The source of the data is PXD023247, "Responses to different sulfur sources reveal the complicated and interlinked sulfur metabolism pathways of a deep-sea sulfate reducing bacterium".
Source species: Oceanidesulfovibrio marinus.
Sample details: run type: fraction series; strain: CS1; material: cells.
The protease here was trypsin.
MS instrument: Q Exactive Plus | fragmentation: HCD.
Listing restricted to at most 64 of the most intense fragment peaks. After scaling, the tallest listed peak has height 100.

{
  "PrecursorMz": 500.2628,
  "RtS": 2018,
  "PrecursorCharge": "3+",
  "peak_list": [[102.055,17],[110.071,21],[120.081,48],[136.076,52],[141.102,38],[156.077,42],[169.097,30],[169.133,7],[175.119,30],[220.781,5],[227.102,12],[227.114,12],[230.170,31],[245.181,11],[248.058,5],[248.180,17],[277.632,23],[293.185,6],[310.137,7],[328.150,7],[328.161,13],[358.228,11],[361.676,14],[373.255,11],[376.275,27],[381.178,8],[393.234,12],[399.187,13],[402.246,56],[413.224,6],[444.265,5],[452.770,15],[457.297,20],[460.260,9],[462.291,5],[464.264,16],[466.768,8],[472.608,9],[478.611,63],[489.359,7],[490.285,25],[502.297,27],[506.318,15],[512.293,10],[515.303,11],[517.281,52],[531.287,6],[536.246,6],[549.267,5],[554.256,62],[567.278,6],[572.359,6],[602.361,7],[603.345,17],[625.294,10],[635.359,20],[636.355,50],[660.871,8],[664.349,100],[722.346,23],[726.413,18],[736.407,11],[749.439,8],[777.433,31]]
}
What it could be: {"[TMT6plex]-TEGFLPAPETAH": "99%"}
Modified residues: a TMT 6/10/11-plex tag on the N-terminus
Formula: C65[13C]4H104N15[15N]O21
Precursor error: -0.1 ppm
Share of listed intensity explained: 47%
Cleavages seen: 9 of 11
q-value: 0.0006
Source protein: Tryptophan synthase beta chain (trpB, A0ABX6NIE9)
Residues: 374-385
Termini: one end was not made by the enzyme
Labelled peaks: 102.055 immonium E | 110.071 immonium H | 120.081 immonium F | 156.077 y1 | 227.114 y2 | 230.170 tag ion | 277.632 y5^2+ | 310.137 int. PET-H2O | 328.150 int. PET | 328.161 y3 | 361.676 y7^2+ | 399.187 int. APET | 460.260 b2 | 517.281 b3 | 536.246 y5-H2O | 554.256 y5 | 567.278 int. PAPETA | 625.294 y6 | 636.355 a4 | 664.349 b4 | 722.346 y7 | 749.439 a5 | 777.433 b5